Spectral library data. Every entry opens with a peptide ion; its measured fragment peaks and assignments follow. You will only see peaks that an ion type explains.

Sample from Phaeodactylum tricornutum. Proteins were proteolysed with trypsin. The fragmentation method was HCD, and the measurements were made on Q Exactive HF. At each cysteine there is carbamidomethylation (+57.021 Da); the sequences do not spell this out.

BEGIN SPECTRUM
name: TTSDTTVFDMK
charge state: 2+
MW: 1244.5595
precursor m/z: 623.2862
n	MZ	Intensity %	label
1	120.081	47	immonium F
2	129.102	46	y1-H2O
3	130.086	100	y1-NH3
4	147.113	48	y1
5	175.106	55	a2
6	185.092	26	b2-H2O
7	203.102	25	b2
8	278.153	41	y2
9	540.247	34	y4
10	639.321	17	y5
11	740.367	25	y6
12	1043.469	20	y9
END SPECTRUM
Match confidence: confident